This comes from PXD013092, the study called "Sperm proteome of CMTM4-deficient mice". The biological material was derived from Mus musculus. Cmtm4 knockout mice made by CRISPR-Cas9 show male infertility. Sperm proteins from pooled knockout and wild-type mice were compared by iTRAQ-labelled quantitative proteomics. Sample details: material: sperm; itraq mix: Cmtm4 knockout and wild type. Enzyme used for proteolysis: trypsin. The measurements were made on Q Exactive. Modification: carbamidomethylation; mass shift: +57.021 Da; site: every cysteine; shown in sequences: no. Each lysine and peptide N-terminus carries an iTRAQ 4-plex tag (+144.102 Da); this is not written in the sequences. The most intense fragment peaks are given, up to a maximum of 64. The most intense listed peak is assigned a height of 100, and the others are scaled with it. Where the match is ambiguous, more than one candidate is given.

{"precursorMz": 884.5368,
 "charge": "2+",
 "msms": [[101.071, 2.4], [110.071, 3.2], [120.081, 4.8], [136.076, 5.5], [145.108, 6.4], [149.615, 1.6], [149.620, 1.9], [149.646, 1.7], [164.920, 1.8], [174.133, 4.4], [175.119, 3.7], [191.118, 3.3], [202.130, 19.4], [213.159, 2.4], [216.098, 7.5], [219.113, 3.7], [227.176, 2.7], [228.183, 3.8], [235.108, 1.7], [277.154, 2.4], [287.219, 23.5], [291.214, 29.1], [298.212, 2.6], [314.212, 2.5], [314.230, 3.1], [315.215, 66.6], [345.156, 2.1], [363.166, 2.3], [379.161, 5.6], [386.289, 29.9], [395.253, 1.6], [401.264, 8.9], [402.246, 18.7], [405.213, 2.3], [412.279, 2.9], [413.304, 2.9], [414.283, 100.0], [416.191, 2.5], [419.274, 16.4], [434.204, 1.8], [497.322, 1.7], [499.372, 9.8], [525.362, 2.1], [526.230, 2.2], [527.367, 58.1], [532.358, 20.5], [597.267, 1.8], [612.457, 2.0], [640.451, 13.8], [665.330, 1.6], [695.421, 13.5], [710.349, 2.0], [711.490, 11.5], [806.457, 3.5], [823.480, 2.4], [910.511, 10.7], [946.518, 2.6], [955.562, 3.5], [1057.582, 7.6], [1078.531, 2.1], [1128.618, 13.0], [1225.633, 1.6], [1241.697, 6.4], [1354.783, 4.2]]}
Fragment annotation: 101.071 [immonium Q], 120.081 [immonium F], 136.076 [immonium Y], 145.108 [whole tag], 174.133 [a1], 191.118 [internal-AF-CO], 202.130 [b1], 213.159 [internal-LV], 216.098 [internal-SQ], 219.113 [internal-AF], 227.176 [internal-LI], 235.108 [internal-FS], 277.154 [internal-YL], 287.219 [a2], 291.214 [y1], 298.212 [internal-LIA], 315.215 [b2], 345.156 [internal-FSQ-H2O], 363.166 [internal-FSQ], 379.161 [internal-SQY], 386.289 [a3], 401.264 [y2-H2O], 402.246 [y2-NH3], 405.213 [internal-QYL], 414.283 [b3], 419.274 [y2], 434.204 [internal-AFSQ], 499.372 [a4], 526.230 [internal-FSQY], 527.367 [b4], 532.358 [y3], 612.457 [a5], 640.451 [b5], 695.421 [y4], 711.490 [b6], 806.457 [y5-NH3], 823.480 [y5], 910.511 [y6], 1057.582 [y7], 1128.618 [y8], 1241.697 [y9], 1354.783 [y10]
Putative IDs:
1. GLVLIAFSQYLQK (0.99)
Modified residues: only the fixed ones
Elemental formula: C79[13C]6H138N18[15N]2O20
Mass error: +3.0 ppm
Bond coverage: 12 of 12
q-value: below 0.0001
Organism: Mus musculus